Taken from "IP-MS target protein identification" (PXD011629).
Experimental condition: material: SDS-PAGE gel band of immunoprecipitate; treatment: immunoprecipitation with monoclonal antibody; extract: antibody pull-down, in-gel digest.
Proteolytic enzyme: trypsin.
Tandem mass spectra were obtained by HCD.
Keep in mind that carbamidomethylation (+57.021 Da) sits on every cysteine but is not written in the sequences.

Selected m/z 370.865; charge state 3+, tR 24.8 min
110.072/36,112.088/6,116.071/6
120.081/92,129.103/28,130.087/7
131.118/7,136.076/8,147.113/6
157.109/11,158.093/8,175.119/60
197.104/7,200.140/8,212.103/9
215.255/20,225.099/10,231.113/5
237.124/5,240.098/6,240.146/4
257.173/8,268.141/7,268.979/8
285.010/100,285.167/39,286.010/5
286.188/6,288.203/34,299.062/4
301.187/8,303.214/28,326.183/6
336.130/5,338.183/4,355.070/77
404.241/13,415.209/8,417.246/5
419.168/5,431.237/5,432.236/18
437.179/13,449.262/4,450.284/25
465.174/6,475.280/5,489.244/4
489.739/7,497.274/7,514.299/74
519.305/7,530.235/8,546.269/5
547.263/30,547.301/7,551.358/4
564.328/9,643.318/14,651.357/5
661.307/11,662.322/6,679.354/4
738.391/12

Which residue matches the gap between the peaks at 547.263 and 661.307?
Measured gap 114.044 versus residue mass 114.043: a match to asparagine (N).

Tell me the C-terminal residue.
Arginine (R)

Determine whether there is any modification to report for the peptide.
No modification to report.

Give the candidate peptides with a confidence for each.
* RQFDNFKR [99%]

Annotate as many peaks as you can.
112.09 → R-NH3 immonium
120.08 → F immonium
157.11 → y1-H2O
158.09 → y1-NH3
175.12 → y1
257.17 → a2
268.14 → b2-NH3
285.17 → b2
286.19 → y2-NH3
303.21 → y2
404.24 → a3
415.21 → b3-NH3
432.24 → b3
450.28 → y3
530.24 → b4-NH3
547.26 → b4
547.30 → y4-NH3
564.33 → y4
661.31 → b5
662.32 → y5-NH3
679.35 → y5

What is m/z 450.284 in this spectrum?
The peak at m/z 450.284 belongs to y3, i.e. the last 3 residues (FKR), charge 1+.

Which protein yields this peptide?
Acidic fibroblast growth factor intracellular-binding protein B (fibpb, Q6T938, Danio rerio), residues 134 to 141 (other genes whose proteins hold it: 2).

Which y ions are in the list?
y1, y2, y3, y4 and y5.